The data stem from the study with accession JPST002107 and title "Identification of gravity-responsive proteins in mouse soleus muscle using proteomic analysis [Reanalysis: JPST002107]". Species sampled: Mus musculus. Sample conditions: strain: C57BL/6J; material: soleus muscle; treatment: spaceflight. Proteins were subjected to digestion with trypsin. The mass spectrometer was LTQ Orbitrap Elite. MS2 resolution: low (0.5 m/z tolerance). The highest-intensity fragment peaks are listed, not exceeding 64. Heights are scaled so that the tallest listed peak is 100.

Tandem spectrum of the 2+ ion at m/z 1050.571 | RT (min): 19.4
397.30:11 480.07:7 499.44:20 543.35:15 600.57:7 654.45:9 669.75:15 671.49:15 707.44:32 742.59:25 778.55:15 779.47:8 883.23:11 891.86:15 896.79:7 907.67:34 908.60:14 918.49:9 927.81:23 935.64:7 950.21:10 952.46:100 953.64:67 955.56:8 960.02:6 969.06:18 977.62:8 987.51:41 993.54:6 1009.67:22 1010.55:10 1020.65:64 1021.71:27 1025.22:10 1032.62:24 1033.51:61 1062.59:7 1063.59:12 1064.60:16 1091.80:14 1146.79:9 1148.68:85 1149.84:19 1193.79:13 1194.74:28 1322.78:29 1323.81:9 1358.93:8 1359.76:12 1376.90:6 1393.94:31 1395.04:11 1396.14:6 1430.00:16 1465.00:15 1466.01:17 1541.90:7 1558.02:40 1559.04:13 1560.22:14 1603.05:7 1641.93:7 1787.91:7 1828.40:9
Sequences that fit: {"KK[Carbamidomethyl]GQHAAEIQPLAQSHATK": "very low", "KKGQH[Carbamidomethyl]AAEIQPLAQSHATK": "very low", "K[Carbamidomethyl]KGQHAAEIQPLAQSHATK": "very low", "[Carbamidomethyl]-KKGQHAAEIQPLAQSHATK": "very low"}
Localization is not certain.
Measured neutral mass: 2099.127 Da
Fragment assignments (best match): {"543.35": "y5", "671.49": "y6 +Q", "742.59": "y7 +A", "952.46": "y9 +PL", "1193.79": "y11 +IQ", "1322.78": "y12 +E", "1393.94": "y13 +A", "1465.00": "y14 +A", "499.44": "b4", "707.44": "b6 +HA", "778.55": "b7 +A", "907.67": "b8 +E", "1020.65": "b9 +I", "1148.68": "b10 +Q", "1358.93": "b12 +PL", "1430.00": "b13 +A", "1558.02": "b14 +Q", "891.86": "b16 2+ +SH", "654.45": "y6-NH3", "935.64": "y9-NH3", "1062.59": "y10-H2O", "1063.59": "y10-NH3", "1376.90": "y13-NH3", "977.62": "b18 2+ or y18-H2O 2+", "779.47": "b7 M+1", "908.60": "b8 M+1", "953.64": "y9 M+1", "1021.71": "b9 M+1", "1149.84": "b10 M+1", "1323.81": "y12 M+1", "1395.04": "y13 M+1", "1466.01": "y14 M+1", "1559.04": "b14 M+1"}